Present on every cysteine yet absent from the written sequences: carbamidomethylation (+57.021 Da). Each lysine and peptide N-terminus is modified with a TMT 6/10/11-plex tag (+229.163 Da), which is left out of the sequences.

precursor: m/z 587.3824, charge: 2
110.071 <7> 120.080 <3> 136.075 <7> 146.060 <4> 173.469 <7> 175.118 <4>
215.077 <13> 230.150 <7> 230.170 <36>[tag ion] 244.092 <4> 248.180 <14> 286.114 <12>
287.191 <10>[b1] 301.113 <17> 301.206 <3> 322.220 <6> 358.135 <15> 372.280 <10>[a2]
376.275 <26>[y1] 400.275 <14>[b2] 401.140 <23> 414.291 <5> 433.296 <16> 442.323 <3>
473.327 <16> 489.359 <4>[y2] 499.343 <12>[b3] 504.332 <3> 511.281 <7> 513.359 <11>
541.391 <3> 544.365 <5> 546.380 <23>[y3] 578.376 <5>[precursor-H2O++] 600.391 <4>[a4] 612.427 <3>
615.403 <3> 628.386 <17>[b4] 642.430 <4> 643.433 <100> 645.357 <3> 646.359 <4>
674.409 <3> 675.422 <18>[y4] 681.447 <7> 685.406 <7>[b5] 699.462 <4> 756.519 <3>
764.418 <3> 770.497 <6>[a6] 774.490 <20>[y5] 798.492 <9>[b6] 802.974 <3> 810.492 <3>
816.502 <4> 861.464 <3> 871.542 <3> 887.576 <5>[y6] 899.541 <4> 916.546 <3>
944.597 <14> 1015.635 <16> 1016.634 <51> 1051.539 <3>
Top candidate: GIVEGLK - 0.99
Formula: C48[13C]8H98N10[15N]2O14
Calculated monoisotopic mass: 1172.7535 Da
Precursor error: -2.7 ppm
From protein: Carbohydrate kinase PfkB domain-containing protein (CTHT_0065770, G0SGB9)
Species: Chaetomium thermophilum
Residues the ladder does not order: none

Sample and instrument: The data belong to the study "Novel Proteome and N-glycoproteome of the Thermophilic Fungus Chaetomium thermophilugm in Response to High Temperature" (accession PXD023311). Source organism: Thermochaetoides thermophila. Sample conditions: strain: CGMCC 3.17990; material: mycelium; medium: CCM medium; time: 3 days growth; temperature: 30, 50 and 55 °C mixed in one TMT set; fraction: 10. The proteins underwent trypsin digestion. Fragmentation by HCD; spectra measured on Q Exactive Plus.